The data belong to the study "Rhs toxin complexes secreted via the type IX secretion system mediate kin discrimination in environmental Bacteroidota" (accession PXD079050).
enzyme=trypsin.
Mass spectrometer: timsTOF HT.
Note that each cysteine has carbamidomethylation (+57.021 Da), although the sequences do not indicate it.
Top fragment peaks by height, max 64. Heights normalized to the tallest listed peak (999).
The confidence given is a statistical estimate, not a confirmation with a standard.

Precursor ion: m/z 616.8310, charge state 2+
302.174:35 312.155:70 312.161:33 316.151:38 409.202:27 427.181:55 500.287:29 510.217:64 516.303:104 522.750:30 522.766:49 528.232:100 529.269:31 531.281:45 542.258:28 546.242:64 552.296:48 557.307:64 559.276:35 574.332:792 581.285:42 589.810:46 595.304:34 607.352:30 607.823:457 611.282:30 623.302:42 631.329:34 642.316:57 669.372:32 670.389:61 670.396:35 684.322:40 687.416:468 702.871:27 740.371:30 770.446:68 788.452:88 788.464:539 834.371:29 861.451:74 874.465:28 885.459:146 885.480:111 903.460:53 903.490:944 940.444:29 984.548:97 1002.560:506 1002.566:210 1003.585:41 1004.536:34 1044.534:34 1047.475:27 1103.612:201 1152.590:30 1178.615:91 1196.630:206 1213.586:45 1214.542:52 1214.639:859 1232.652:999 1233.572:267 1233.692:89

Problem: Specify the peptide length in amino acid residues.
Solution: Length: 11 residues.

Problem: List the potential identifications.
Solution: ETVDTLGNQKK
Assignment confidence: 99%

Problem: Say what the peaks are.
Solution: precursor 1232.652 | y8 903.490 | y5 574.332 | y7 788.464 | y9 1002.560 | y6 687.416 | precursor-H2O++ 607.823 | y10 1103.612 | y8-H2O 885.480 | b5-H2O 528.232 | y9-H2O 984.548 | b3-H2O 312.155 | y7-H2O 770.446 | b5 546.242 | y5-NH3 557.307 | y6-NH3 670.389 | b4-H2O 427.181 | internal TVD 316.151 | a3 302.174 | b9-H2O 940.444 | y4-NH3 500.287